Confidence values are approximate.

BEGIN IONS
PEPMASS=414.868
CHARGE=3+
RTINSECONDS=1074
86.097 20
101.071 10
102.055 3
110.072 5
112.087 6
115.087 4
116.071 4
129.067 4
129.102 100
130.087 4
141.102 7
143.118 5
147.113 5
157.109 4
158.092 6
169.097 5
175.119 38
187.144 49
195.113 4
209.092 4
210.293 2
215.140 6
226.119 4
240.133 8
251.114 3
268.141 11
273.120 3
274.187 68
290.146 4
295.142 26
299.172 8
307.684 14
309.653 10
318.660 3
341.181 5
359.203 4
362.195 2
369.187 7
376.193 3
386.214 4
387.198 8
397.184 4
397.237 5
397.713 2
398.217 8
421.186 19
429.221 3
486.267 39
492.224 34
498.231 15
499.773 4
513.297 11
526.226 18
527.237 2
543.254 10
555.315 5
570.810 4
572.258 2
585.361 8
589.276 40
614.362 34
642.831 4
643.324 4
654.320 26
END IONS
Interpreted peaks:
- immonium Q, 101.071
- immonium E, 102.055
- immonium R-17, 112.087
- y1-18, 157.109
- y1-17, 158.092
- y1, 175.119
- b2-17, 251.114
- b2, 268.141
- y2-17, 273.120
- y2, 290.146
- y5(2+), 295.142
- b5-18(2+), 318.660
- a3, 369.187
- b6(2+), 376.193
- b3, 397.184
- y3, 421.186
- y4, 492.224
- a4, 498.231
- b4, 526.226
- y5, 589.276
- b5, 654.320
Assignment: [Gln->pyro-Glu]-QREEKPAMDR, 0.99
Modifications: cyclisation to pyroglutamate on the N-terminus
Molecular formula: C50H83N17O18S
Calculated mass: 1241.5823 Da
Share of listed intensity explained: 36%
Backbone bonds with an ion: 8 of 9
Residues whose order the peaks leave open: Q1-R2

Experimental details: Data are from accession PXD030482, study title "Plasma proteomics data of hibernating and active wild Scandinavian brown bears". The origin of the sample is Ursus arctos arctos. Recorded for this sample: material: blood plasma (EDTA); extract: 50K MWCO filter permeate. Protease: trypsin. Spectra were recorded on Q Exactive HF using HCD fragmentation.